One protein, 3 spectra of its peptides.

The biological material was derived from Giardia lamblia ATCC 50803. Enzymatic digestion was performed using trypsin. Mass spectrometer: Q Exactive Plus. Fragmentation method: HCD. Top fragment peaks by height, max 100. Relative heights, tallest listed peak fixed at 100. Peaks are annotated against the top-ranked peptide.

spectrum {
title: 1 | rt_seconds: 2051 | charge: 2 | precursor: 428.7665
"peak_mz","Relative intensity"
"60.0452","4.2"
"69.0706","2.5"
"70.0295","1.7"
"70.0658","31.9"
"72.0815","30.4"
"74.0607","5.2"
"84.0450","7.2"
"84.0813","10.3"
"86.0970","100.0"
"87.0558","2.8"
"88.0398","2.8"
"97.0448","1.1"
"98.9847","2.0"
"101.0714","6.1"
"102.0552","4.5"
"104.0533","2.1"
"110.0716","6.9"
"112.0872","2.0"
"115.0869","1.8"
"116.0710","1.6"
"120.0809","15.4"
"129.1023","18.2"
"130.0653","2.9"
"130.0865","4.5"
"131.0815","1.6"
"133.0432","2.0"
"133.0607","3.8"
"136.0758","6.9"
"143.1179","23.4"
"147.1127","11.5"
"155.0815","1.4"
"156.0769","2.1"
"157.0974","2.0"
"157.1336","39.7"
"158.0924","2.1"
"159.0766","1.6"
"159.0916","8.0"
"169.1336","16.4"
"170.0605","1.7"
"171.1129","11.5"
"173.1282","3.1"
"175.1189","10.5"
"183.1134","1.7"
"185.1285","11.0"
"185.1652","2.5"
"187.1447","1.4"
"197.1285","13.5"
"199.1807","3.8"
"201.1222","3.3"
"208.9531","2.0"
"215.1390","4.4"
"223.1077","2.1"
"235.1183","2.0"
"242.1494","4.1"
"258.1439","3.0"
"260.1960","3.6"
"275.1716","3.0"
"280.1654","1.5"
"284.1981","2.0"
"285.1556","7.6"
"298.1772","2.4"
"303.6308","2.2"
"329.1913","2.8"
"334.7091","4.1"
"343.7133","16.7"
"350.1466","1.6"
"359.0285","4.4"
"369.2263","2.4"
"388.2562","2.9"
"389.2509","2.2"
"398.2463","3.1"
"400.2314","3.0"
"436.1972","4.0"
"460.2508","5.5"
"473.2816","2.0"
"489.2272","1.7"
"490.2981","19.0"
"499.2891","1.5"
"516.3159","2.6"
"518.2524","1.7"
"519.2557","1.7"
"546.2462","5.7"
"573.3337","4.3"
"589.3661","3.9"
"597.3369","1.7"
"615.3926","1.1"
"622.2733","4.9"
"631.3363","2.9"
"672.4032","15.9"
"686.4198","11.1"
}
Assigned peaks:
147.11  y1 +K
275.17  y2 +Q
388.26  y3 +I
516.32  y4 +Q
672.40  y6 +GV
185.13  b2 +AL
242.15  b3 +G
129.10  y1-H2O
130.09  y1-NH3
258.14  y2-NH3
499.29  y4-NH3
157.13  a2
285.16  internal-GVQ
72.08  imm. V
84.05  imm. Q-NH3
84.08  imm. K-NH3
86.10  imm. L/I
101.07  imm. Q
Proposed sequence: ALGVQIQK [99%]

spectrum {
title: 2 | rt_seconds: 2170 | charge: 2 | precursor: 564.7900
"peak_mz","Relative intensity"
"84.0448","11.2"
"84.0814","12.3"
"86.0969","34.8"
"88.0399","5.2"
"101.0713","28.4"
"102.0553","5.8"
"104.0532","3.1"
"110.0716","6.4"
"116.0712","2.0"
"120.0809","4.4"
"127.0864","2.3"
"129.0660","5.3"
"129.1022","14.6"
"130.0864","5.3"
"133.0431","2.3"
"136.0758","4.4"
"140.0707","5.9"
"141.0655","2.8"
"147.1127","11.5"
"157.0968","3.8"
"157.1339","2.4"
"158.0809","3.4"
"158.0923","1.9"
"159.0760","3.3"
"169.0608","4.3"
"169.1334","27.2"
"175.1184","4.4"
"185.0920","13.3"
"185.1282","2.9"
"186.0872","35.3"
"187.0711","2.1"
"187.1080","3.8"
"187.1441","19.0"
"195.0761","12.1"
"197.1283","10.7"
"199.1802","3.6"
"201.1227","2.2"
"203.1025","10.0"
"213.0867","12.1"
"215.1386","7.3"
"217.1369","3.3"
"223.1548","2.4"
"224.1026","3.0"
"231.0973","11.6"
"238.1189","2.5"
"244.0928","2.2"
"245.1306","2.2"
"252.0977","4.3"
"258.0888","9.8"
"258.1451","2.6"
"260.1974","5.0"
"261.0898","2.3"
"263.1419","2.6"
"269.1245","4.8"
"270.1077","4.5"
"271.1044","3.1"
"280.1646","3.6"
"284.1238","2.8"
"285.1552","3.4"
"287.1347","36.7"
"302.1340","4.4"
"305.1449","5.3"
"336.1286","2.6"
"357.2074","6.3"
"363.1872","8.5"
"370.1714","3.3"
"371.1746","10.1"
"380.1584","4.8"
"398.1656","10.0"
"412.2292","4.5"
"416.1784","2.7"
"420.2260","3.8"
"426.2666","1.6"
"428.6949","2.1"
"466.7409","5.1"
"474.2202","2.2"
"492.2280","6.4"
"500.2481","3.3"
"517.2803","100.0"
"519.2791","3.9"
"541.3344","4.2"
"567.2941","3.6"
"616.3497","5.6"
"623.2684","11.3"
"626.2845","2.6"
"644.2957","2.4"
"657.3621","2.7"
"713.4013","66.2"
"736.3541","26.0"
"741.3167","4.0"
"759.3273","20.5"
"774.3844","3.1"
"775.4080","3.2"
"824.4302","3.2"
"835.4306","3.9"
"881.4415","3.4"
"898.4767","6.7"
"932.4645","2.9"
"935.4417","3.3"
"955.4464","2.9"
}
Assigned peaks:
147.11  y1 +K
260.20  y2 +L
420.23  y3 +C[+57.0215]
517.28  y4 +P
616.35  y5 +V
713.40  y6 +P
357.21  y6(2+)
898.48  y8 +GQ
231.10  b2 +ET
416.18  b4 +GQ
129.10  y1-H2O
130.09  y1-NH3
500.25  y4-NH3
824.43  y7-NH3
213.09  b2-H2O
270.11  b3-H2O
398.17  b4-H2O
102.06  a1
203.10  a2
269.12  internal-TGQ-H2O
287.13  internal-TGQ
371.17  internal-PC[+57.0215]L
567.29  internal-PVPC[+57.0215]L
84.04  imm. E-H2O
84.08  imm. K-NH3
86.10  imm. L/I
101.07  imm. Q
133.04  imm. C(cam)
Proposed sequence: ETGQPVPC[+57.0215]LK [99%]
Probably co-isolated: KNAADGSDPVLMESEK/3 at m/z 564.27, with y3 363.19, y4 492.23, y5 623.27, b7 644.30, y6 736.35, b8 759.33, b10 955.45

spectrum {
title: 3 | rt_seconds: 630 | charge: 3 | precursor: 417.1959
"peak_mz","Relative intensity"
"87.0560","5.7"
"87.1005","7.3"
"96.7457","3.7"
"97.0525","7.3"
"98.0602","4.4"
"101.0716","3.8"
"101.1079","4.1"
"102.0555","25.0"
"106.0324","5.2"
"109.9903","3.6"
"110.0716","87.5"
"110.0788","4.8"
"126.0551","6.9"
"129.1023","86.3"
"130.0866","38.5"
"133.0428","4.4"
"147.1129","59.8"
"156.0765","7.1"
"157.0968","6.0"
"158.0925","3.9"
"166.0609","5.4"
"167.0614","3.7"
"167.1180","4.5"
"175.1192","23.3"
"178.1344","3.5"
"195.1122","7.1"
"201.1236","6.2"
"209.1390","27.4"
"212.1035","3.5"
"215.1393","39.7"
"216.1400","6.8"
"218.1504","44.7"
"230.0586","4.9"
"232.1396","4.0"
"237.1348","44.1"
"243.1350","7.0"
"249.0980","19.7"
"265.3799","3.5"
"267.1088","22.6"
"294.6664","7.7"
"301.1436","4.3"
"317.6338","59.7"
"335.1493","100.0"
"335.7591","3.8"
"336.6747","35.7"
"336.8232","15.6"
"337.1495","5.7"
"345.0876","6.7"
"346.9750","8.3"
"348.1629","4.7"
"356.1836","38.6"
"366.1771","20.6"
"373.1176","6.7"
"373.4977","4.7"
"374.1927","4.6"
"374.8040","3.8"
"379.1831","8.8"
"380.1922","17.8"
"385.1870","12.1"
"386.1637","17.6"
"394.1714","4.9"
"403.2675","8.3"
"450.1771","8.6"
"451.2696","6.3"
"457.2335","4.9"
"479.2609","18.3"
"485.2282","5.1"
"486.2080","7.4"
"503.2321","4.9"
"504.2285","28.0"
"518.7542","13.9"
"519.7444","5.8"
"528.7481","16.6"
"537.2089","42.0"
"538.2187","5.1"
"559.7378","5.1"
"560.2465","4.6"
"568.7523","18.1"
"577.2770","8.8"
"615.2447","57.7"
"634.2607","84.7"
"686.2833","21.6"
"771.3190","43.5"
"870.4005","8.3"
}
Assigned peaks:
175.12  y1 +R
335.15  y2 +C[+57.0215]
450.18  y3 +D
537.21  y4 +S
634.26  y5 +P
317.63  y5(2+)
771.32  y6 +H
386.16  y6(2+)
504.23  y8(2+) +HV
568.75  y9(2+) +E
243.14  b2 +LE
380.19  b3 +H
479.26  b4 +V
158.09  y1-NH3
559.74  y9-H2O(2+)
215.14  a2
451.27  a4
209.14  internal-HV-CO
237.13  internal-HV
249.10  internal-EH-H2O
267.11  internal-EH
366.18  internal-EHV
374.19  internal-HVH
102.06  imm. E
110.07  imm. H
133.04  imm. C(cam)
216.14  a2 13C
Proposed sequence: LEHVHPSDC[+57.0215]R [99%]

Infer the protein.
Ribosomal protein L21 (GL50803_0015520, A8B2Q4, Giardia intestinalis).

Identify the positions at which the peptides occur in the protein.
ALGVQIQK (71-78), LEHVHPSDCR (93-102), ETGQPVPCLK (121-130).

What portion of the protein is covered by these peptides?
28 of 159 residues; coverage 18%.